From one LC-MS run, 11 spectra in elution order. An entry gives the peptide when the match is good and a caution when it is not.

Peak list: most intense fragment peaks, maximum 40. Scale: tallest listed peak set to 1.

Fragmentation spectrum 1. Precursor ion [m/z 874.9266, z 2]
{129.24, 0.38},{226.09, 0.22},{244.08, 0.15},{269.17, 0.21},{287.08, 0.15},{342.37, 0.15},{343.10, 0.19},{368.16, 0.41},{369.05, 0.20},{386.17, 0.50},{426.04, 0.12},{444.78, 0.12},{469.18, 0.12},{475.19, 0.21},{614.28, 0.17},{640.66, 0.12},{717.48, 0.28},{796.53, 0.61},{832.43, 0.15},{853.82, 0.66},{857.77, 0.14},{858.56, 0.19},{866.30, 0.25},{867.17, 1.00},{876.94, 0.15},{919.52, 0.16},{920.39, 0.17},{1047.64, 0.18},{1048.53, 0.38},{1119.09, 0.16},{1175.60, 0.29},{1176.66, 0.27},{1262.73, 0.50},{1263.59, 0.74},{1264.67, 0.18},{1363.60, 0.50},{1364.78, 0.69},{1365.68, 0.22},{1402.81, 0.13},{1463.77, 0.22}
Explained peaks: 475.19 -> y4; 717.48 -> y6 +IE; 832.43 -> y7 +D; 919.52 -> y8 +S; 1047.64 -> y9 +Q; 1175.60 -> y11 +GA; 1262.73 -> y12 +S; 1363.60 -> y13 +T; 287.08 -> b2 +(carb)-DK; 386.17 -> b3 +V; 1402.81 -> b13; 269.17 -> b2-H2O; 368.16 -> b3-H2O; 469.18 -> b4-H2O; 614.28 -> b6-NH3
Candidates, best first:
1. (carb)-DKVTSGAQSDIEQATR (confidence 60%)
2. DK(carb)VTSGAQSDIEQATR (confidence 25%)
The doubt is over which residue is modified.

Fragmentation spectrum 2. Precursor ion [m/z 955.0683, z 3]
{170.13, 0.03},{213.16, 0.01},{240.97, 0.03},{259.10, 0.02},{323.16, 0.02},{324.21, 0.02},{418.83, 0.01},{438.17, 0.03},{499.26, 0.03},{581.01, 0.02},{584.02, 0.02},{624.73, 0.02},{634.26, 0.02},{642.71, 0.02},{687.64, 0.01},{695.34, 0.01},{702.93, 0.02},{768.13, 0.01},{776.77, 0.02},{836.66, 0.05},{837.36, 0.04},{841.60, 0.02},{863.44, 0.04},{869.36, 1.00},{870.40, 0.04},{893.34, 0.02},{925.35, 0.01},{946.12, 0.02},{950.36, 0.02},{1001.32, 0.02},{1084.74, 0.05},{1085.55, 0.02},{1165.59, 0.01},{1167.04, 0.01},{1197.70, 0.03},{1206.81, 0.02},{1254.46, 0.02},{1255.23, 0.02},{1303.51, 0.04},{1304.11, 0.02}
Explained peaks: 499.26 -> y4; 1084.74 -> y20++; 1303.51 -> y24++; 869.36 -> y24+++; 259.10 -> b3 +(carb)-GSA; 170.13 -> b2-H2O; 240.97 -> b3-H2O
Candidates, best first:
1. (carb)-GSAPPQDGEEGDEEEGAEAEHEAPQVR (confidence 35%)
2. something unlisted (confidence 65%)

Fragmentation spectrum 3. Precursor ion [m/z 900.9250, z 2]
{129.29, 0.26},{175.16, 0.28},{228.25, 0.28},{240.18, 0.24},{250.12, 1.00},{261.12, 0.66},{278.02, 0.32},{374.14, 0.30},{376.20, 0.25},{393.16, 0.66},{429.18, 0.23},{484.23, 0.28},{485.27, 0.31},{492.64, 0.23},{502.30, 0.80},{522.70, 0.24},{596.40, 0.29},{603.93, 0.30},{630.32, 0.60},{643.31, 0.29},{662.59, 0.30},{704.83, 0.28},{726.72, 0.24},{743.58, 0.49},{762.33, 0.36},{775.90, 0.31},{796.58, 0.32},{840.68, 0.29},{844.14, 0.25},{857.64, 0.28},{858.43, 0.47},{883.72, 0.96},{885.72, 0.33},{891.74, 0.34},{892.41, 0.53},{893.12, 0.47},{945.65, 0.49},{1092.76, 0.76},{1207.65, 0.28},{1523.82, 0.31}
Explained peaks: 261.12 -> y2 +NK; 374.14 -> y3 +I; 502.30 -> y4 +Q; 630.32 -> y5 +K; 743.58 -> y6 +L; 858.43 -> y7 +D; 945.65 -> y8 +S; 1092.76 -> y9 +F; 1207.65 -> y10 +N(deam); 704.83 -> y12++ +SN; 1523.82 -> y13 +D; 762.33 -> y13++; 844.14 -> y14++ +Y; 278.02 -> b2 +NY; 393.16 -> b3 +D; 129.29 -> y1-H2O; 484.23 -> y4-H2O; 376.20 -> b3-NH3; 250.12 -> a2; 891.74 -> prec-H2O++
Candidates, best first:
1. NYDSNN(deam)FSDLKQINK (confidence 80%)
2. NYDSN(deam)NFSDLKQINK (confidence 20%)
The doubt is over which residue is modified.

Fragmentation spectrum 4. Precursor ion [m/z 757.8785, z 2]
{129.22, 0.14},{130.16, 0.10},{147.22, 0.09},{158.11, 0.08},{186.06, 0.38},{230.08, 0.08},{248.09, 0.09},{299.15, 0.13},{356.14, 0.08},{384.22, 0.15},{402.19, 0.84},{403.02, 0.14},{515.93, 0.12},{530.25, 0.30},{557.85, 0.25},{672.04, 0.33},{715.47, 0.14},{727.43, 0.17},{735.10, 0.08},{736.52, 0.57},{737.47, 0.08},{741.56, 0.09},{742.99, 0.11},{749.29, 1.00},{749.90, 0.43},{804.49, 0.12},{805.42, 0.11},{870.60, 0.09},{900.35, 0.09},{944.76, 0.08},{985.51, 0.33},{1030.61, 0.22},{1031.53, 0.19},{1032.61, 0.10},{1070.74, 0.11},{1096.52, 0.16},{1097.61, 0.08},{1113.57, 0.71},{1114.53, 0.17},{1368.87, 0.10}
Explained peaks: 147.22 -> y1 +K; 248.09 -> y2 +T; 402.19 -> y4 +PG; 530.25 -> y6 +GA; 1114.53 -> y11; 557.85 -> y11++; 672.04 -> y13++ +LD; 985.51 -> b8; 1113.57 -> b10 +GA; 230.08 -> y2-H2O; 384.22 -> y4-H2O; 1096.52 -> y11-H2O or b10-NH3; 749.29 -> prec-H2O++; 403.02 -> y4 M+1
Candidates, best first:
1. (carb)-ELDALREDGAPGTK (confidence 85%)
2. something unlisted (confidence 15%)

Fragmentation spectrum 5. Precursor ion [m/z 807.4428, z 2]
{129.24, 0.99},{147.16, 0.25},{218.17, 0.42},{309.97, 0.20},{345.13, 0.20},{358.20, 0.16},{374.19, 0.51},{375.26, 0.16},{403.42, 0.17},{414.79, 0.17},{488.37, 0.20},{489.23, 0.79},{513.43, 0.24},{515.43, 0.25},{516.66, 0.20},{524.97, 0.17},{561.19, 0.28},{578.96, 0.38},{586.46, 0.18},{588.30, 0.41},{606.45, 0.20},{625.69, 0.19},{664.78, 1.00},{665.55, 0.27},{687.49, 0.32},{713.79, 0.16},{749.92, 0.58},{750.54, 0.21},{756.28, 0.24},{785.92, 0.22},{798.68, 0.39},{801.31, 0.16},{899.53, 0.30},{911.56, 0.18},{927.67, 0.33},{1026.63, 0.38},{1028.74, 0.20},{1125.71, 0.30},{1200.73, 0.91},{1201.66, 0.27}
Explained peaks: 147.16 -> y1 +K; 218.17 -> y2 +A; 374.19 -> y4 +GV; 489.23 -> y5 +N(deam); 588.30 -> y6 +V; 687.49 -> y7 +V; 899.53 -> y9 +LV; 1028.74 -> y10 +E; 1200.73 -> y12 +GD; 664.78 -> y13++ +K; 749.92 -> y15++ +GL; 586.46 -> b6; 414.79 -> b8++ +EL; 927.67 -> b9 +V; 1026.63 -> b10 +V; 1125.71 -> b11 +V; 129.24 -> y1-H2O; 798.68 -> prec-H2O++; 375.26 -> y4 M+1; 1201.66 -> y12 M+1
Candidates, best first:
1. DGLKGDELVVVN(deam)GVAK (confidence 95%)

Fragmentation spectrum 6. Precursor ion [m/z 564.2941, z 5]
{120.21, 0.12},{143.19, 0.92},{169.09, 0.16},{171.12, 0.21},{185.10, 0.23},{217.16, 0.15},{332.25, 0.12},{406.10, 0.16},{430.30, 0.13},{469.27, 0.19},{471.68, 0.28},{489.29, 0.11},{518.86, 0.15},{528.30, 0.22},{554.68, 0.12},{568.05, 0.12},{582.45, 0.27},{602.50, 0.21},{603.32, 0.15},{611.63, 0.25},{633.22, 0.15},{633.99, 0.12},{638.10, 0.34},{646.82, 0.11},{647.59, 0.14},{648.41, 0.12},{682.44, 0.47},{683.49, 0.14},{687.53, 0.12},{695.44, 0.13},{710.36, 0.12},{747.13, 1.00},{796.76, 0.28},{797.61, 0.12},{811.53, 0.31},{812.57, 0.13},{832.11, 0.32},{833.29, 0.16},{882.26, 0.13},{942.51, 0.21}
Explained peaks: 332.25 -> y4; 469.27 -> y5 +H; 582.45 -> y6 +L; 710.36 -> y7 +Q; 811.53 -> y8 +T; 942.51 -> y9 +M; 528.30 -> y10++ +I; 171.12 -> b2 +GI; 832.11 -> b16++; 687.53 -> b13-H2O++; 143.19 -> a2; 812.57 -> y8 M+1
Candidates, best first:
1. GIPTDIHREEGVSAAEVIMTQLHAGGK isolated at M+1 (confidence 90%)

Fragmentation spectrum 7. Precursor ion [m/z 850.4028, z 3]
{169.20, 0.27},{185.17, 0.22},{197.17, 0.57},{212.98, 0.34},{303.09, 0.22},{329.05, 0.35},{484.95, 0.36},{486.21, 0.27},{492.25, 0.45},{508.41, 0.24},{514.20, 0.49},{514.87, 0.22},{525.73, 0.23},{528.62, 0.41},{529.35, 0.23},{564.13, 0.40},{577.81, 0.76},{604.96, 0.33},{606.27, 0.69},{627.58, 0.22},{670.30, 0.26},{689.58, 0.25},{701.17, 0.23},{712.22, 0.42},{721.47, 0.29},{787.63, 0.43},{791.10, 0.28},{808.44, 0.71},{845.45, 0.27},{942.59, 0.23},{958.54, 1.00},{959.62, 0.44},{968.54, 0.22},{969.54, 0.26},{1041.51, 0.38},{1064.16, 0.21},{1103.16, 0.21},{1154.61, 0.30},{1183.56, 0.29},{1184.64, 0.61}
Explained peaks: 492.25 -> y4; 606.27 -> y5 +N; 721.47 -> y6 +N(deam); 808.44 -> y7 +S; 968.54 -> y8 +C(cam); 484.95 -> y8++; 1183.56 -> y10 +TN; 845.45 -> b7; 958.54 -> b8 +L; 528.62 -> b9++ +P; 1154.61 -> b10 +V; 577.81 -> b10++; 689.58 -> y12-H2O++; 959.62 -> b8 M+1
Candidates, best first:
1. AWHETYGLPVLVTNC(cam)SN(deam)NYGPR (confidence 90%)
2. AWHETYGLPVLVTNC(cam)SNN(deam)YGPR (confidence 10%)
The doubt is over which residue is modified.

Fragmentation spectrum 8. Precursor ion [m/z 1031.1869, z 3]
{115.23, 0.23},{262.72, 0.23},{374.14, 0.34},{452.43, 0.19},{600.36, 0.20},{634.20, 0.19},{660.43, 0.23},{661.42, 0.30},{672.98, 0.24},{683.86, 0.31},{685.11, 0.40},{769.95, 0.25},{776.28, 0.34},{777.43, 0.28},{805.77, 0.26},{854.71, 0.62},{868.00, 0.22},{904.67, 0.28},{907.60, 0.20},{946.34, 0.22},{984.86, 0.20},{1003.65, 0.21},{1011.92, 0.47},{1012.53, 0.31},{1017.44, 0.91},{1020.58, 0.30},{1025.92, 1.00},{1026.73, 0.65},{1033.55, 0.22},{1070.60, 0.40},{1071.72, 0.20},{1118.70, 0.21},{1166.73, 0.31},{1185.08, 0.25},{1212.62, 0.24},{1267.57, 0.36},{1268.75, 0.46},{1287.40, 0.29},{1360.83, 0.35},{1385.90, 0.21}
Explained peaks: none made
Candidates, best first: unknown

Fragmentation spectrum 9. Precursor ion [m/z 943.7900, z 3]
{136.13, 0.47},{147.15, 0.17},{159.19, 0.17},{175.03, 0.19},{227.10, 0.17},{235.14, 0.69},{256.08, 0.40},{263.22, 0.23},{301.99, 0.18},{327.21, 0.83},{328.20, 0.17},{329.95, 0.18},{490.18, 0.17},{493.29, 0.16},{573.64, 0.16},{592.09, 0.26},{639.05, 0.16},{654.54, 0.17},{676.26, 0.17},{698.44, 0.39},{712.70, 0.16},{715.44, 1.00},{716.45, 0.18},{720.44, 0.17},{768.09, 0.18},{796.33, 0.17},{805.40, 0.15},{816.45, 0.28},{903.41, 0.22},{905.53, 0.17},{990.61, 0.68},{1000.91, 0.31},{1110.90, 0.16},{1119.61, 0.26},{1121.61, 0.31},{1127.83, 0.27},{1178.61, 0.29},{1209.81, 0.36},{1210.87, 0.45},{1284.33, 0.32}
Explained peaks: 175.03 -> y1 +R; 715.44 -> y6; 816.45 -> y7 +T; 903.41 -> y8 +S; 990.61 -> y9 +S; 1121.61 -> y10 +M; 1178.61 -> y11 +G; 1119.61 -> y21++; 1284.33 -> y24++ +N(deam)DV; 263.22 -> b2 +YV; 493.29 -> b4 +N(deam)D; 698.44 -> y6-NH3; 768.09 -> b14-H2O++; 235.14 -> a2; 136.13 -> immonium Y; 159.19 -> immonium W; 716.45 -> y6 M+1
Candidates, best first:
1. YVN(deam)DVPWAHLDIAGVGMSSTPSEINR (confidence 90%)

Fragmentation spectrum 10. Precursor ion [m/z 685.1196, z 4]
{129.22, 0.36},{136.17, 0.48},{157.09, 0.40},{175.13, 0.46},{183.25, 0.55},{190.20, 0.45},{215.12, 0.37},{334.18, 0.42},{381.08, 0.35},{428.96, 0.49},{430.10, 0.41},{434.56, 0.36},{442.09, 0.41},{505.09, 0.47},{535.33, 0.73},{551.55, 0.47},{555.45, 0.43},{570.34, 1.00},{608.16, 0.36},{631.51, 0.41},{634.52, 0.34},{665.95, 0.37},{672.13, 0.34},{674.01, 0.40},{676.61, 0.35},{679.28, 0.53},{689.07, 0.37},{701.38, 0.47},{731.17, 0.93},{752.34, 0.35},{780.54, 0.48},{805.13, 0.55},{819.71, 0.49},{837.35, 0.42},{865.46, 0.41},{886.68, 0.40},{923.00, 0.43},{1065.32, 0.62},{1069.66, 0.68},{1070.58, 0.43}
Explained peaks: 1069.66 -> y10; 731.17 -> y13++ +DYL; 865.46 -> y16++ +AVV; 923.00 -> y17++ +D; 570.34 -> b5; 334.18 -> b6++ +P; 505.09 -> b9++ +LLD; 129.22 -> y1-H2O; 780.54 -> b7 or y14++; 136.17 -> immonium Y; 1070.58 -> y10 M+1
Candidates, best first:
1. (carb)-NKGVQPLLDAVVDYLPSPADRGEIK (confidence 35%)
2. something unlisted (confidence 65%)

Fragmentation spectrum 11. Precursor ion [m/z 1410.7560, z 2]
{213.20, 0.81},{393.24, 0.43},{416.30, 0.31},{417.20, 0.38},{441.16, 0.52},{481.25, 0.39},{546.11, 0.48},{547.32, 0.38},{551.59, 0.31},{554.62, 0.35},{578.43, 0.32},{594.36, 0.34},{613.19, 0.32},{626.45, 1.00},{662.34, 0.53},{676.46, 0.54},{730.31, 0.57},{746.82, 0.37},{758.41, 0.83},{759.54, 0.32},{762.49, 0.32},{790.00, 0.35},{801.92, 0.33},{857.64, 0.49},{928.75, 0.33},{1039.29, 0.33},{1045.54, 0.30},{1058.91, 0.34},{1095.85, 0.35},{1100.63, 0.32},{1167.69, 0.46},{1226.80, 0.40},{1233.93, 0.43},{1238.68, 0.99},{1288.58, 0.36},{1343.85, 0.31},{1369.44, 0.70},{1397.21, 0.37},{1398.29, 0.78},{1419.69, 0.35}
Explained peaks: 416.30 -> y4; 626.45 -> y6 +PI; 1167.69 -> y11; 1238.68 -> y12 +A; 594.36 -> b6-H2O; 758.41 -> b7-NH3; 759.54 -> b7-NH3 M+1
Candidates, best first:
1. VALVNDYVPVAAGAAGIAPDDLTPIGPSR isolated at M+1 (confidence 60%)
2. something unlisted (confidence 40%)

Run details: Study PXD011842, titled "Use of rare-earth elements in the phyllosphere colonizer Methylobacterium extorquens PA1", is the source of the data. Sample: Methylorubrum extorquens PA1. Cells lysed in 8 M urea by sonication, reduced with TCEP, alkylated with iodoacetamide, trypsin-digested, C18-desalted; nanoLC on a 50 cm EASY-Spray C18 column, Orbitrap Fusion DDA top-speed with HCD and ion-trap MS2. Recorded for this sample: strain: PA1; material: bacterial cells. Enzyme used for proteolysis: trypsin. Tandem mass spectra were obtained on Orbitrap Fusion by means of HCD fragmentation. The fragment scans are low resolution (about ±0.5 m/z).